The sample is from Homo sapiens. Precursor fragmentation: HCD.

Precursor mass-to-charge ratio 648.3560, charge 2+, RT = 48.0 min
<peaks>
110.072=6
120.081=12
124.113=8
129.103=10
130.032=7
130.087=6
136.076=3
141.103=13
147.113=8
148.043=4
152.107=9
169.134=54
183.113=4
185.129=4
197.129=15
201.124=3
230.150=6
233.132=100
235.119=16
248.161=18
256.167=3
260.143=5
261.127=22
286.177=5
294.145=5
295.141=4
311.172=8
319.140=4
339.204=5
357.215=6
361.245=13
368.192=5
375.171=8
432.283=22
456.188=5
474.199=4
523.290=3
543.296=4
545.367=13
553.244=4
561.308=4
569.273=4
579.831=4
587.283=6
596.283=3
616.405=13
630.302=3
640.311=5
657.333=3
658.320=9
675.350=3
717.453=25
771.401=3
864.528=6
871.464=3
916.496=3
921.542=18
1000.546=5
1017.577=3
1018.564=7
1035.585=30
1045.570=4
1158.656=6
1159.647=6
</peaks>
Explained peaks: 147.11 y1+ +K; 248.16 y2+ +T; 361.25 y3+ +L; 432.28 y4+ +A; 545.37 y5+ +L; 616.41 y6+ +A; 717.45 y7+ +T; 864.53 y8+ +F; 921.54 y9+ +G; 1035.59 y10+ +N; 261.13 b2+ +M(ox)I; 375.17 b3+ +N; 129.10 y1-H2O+; 130.09 y1-NH3+; 230.15 y2-H2O+; 1017.58 y10-H2O+; 1018.56 y10-NH3+; 197.13 b2-CH4SO+; 311.17 b3-CH4SO+; 368.19 b4-CH4SO+; 871.46 b9-CH4SO+; 233.13 a2+; 185.13 internal AL; 256.17 internal ALA; 286.18 internal TAL; 319.14 internal NGF; 357.22 internal TALA; 120.08 imm. F
Top candidate: M(ox)INGFTALALTK - high
Calculated mass: 1294.6955 Da | Precursor mass error: +1.5 ppm | Matched intensity: 62% | Bond coverage: 10 of 11